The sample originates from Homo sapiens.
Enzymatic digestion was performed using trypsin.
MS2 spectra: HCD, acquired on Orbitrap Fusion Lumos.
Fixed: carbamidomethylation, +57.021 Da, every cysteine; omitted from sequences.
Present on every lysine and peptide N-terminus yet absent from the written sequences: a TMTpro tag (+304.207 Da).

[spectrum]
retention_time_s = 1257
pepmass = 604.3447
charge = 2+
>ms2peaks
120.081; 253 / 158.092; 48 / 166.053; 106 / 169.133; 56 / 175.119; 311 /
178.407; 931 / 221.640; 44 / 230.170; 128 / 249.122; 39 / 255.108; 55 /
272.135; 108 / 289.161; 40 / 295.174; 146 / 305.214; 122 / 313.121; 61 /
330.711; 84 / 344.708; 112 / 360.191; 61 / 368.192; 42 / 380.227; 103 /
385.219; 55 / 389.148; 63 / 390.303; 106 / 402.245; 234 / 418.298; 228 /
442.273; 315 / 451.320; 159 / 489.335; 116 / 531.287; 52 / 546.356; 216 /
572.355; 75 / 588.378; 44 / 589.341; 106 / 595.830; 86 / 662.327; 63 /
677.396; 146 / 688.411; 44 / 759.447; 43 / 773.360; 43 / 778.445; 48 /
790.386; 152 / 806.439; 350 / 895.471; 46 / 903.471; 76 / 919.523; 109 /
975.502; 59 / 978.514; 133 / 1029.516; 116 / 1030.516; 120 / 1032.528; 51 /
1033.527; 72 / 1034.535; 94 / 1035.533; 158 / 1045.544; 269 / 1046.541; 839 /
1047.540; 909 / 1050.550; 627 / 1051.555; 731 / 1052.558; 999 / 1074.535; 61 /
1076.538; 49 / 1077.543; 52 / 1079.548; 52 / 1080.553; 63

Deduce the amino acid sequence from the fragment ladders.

Charge 2+ and m/z 604.3447 put the neutral mass of the precursor at 1206.675 Da.

Take water plus a proton (19.018) as the start and read the y series from the C-terminus:
y1 175.119: +156.101 = R
y2 289.161: +114.042 = N
y3 402.245: +113.084 = L/I
y4 531.287: +129.042 = E
y5 662.327: +131.040 = M
y6 790.386: +128.059 = Q
Difference between MH+ and the last y ion: 417.30 = L/I with the terminal +304.21

Reading the b ions from the N-terminus, with a proton (1.007) as the start:
b1 418.298: +417.291 = L/I with the terminal +304.21
b2 546.356: +128.058 = Q
b3 677.396: +131.040 = M
b4 806.439: +129.043 = E
b5 919.523: +113.084 = L/I
Interval from the last b ion to the full peptide (MH+ less H2O): 270.15 = a gap, perhaps N + R

IQMELNR, calculated mass 1206.672 Da, is the peptide that was matched. These steps cannot tell L from I.

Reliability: high, 99%
Annotated peaks: y1-NH3 158.092, y1 175.119, y2-NH3 272.135, y2 289.161, intact tag 305.214, y3-NH3 385.219, int QME 389.148, a1 390.303, y3 402.245, b1 418.298, y4 531.287, b2 546.356, parent-NH3++ 595.830, y5 662.327, b3 677.396, y6-NH3 773.360, a4 778.445, y6 790.386, b4 806.439, b5 919.523